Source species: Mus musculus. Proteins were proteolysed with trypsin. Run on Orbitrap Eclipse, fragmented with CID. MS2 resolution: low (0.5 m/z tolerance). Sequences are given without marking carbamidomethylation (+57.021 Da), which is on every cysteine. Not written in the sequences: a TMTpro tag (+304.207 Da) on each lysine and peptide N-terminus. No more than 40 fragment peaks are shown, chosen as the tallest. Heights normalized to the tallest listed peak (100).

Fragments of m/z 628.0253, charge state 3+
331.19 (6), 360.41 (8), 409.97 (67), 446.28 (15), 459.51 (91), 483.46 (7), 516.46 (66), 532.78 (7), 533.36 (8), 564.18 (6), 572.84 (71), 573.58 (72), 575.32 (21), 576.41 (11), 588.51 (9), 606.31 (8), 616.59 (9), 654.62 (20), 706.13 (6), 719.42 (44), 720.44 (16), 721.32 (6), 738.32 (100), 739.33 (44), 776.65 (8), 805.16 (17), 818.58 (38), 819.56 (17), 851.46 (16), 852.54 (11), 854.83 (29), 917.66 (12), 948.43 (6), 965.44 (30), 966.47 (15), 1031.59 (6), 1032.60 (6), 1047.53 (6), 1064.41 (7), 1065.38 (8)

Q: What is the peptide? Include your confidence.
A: VTTIVVNIYEDGVR, very strong, 99%

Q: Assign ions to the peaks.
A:
y6 738.32
b6(2+) 459.51
b8(2+) 572.84
b5(2+) 409.97
b7(2+) 516.46
y6 M+1 739.33
b4 or b10(2+) 719.42
b5 818.58
y8 965.44
b13(2+) 854.83
y5 575.32
b9(2+) 654.62
b5 M+1 819.56
b12(2+) 805.16
y7 851.46
y4 446.28
y8 M+1 966.47
b6 917.66
y7 M+1 852.54
y5 M+1 576.41
b3 606.31
b11(2+) 776.65
y8(2+) 483.46
y9(2+) 532.78
y9-NH3 1047.53
y8-NH3 948.43
y3 331.19
b7 1031.59

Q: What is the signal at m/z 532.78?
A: The annotation at m/z 532.78 is y9(2+), which stands for the last 9 residues (VNIYEDGVR), charge 2+.

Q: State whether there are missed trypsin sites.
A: None present.

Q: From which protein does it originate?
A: Phosducin (Pdc, Q9QW08), residues 131 to 144.

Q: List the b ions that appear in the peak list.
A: b3, b5, b6, b7, b8, b9, b11, b12 and b13.